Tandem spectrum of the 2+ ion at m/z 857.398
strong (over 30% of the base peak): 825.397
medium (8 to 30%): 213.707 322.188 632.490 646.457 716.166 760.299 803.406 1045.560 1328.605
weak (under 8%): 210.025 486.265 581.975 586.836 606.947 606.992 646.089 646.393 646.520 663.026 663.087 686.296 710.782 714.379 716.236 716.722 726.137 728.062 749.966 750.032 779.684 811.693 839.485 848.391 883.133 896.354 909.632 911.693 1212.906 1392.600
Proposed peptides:
  SLERPSSSASM[Oxidation]AGDFR 0.60
Explained peaks:
y(2)	322.188
b(4)	486.265
parent-CH4SO²⁺	825.397
parent-H2O²⁺	848.391
b(14)-CH4SO	1328.605
b(14)	1392.600

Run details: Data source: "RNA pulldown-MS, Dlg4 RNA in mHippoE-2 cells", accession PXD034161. Sample from Mus musculus. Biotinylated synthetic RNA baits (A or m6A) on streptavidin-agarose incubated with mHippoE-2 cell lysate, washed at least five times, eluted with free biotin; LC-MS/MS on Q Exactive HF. Conditions of this sample: strain: mHippoE-2; material: hippocampal cell line lysate; extract: RNA pulldown, streptavidin-agarose, biotin elution. Proteins were proteolysed with trypsin. Measured on Q Exactive HF.